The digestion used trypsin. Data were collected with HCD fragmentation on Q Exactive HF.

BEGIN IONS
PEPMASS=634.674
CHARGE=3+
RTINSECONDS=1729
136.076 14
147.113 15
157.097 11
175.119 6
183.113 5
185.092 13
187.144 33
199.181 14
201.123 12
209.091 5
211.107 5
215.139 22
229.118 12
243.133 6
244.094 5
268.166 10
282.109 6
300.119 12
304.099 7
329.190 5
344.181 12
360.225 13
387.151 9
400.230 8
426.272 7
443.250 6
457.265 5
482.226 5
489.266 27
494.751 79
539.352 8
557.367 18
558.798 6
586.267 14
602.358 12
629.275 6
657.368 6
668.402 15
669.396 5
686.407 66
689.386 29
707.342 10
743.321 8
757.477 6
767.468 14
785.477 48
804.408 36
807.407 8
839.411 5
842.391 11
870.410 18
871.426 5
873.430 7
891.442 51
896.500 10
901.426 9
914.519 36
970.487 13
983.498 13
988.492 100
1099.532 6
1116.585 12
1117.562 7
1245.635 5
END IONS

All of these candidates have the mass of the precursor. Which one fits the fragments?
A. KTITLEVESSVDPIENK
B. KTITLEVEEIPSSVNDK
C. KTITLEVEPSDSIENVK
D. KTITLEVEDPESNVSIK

C, that is, KTITLEVEPSDSIENVK.

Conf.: 99%
Assignments:
- 147.113: y1
- 157.097: int PS-CO
- 183.113: int SI-H2O
- 185.092: int PS
- 187.144: int TI-CO
- 201.123: int SI
- 211.107: int EV-H2O
- 215.139: int TI
- 229.118: int EV
- 243.133: int LE
- 244.094: int EN
- 282.109: int PSD-H2O
- 300.119: int PSD
- 344.181: int TLE
- 360.225: y3
- 387.151: int PSDS
- 426.272: b4-H2O
- 443.250: int TLEV
- 457.265: int ITLE
- 489.266: y4
- 494.751: y9^2
- 539.352: b5-H2O
- 557.367: b5
- 629.275: int PSDSIE
- 668.402: b6-H2O
- 686.407: b6
- 689.386: y6
- 757.477: a7
- 767.468: b7-H2O
- 785.477: b7
- 804.408: y7
- 873.430: y8-H2O
- 891.442: y8
- 896.500: b8-H2O
- 914.519: b8
- 970.487: y9-H2O
- 988.492: y9
- 1099.532: y10-H2O